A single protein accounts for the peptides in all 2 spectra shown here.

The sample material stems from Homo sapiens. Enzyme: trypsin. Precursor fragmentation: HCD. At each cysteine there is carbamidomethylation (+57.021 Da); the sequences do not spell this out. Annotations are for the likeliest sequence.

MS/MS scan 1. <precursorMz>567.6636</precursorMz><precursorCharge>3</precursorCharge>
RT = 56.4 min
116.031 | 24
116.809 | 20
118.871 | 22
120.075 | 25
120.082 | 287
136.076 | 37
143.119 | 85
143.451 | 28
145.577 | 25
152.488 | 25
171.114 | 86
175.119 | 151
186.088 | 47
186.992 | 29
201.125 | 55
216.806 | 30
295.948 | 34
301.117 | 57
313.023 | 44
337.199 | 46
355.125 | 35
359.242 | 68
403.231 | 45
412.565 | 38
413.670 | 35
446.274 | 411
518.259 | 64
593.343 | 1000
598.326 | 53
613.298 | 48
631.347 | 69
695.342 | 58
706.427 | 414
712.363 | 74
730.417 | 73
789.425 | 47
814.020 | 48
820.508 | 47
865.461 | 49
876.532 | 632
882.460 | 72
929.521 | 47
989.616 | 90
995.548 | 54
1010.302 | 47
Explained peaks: 175.12: y1 +R; 359.24: y3 +LA; 446.27: y4 +S; 593.34: y5 +F; 706.43: y6 +L; 876.53: y8 +GL; 989.62: y9 +L; 186.09: b2 +AN; 301.12: b3 +D; 613.30: b6 +ALQ; 712.36: b7 +V; 882.46: b9 +LG; 995.55: b10 +L; 355.13: b4-NH3; 695.34: b7-NH3; 143.12: int LG-CO; 171.11: int LG; 201.13: int SL; 120.08: Imm-F
ID: ANDALQVLGLLFSLAR, 0.99

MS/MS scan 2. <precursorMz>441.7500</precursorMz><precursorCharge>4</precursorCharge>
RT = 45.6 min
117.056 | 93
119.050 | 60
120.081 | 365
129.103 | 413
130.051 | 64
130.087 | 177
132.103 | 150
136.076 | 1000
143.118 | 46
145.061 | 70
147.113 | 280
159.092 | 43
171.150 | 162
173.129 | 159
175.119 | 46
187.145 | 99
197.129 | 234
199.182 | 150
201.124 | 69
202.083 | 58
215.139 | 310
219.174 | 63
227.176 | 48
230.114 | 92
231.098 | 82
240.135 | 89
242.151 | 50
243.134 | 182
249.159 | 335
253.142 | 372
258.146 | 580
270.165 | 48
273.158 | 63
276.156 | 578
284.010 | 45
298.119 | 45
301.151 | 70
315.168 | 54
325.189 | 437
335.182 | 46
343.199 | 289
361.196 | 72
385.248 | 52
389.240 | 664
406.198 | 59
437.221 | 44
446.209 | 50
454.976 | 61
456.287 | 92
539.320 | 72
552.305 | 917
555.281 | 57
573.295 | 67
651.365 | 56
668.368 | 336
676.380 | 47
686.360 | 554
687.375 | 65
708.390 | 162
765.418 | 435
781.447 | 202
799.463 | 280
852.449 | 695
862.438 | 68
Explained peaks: 147.11: y1 +K; 276.16: y2 +E; 389.24: y3 +I; 552.31: y4 +Y; 708.39: y6 +GV; 765.42: y7 +G; 852.45: y8 +S; 215.14: b2 +LT; 343.20: b3 +Q; 456.29: b4 +L; 799.46: b7 +TEI; 129.10: y1-H2O; 130.09: y1-NH3; 258.15: y2-H2O; 197.13: b2-H2O; 325.19: b3-H2O; 539.32: b5-H2O; 668.37: b6-H2O; 781.45: b7-H2O; 187.15: a2; 145.06: int SG; 173.13: int LS-CO; 199.18: int IL-CO; 201.12: int LS; 202.08: int SGG; 227.18: int IL; 230.11: int TQ; 231.10: int TE; 242.15: int QL; 243.13: int EI; 301.15: int SGGV; 315.17: int LSGG; 406.20: int YIE; 136.08: Imm-Y
ID: LTQLTEILSGGVYIEK, 0.99

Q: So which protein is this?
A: Receptor tyrosine-protein kinase erbB-3 (ERBB3, P21860).

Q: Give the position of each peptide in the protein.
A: ANDALQVLGLLFSLAR (3-18), LTQLTEILSGGVYIEK (136-151).

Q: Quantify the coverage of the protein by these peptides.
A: 2% of the protein: 32 of 1342 residues.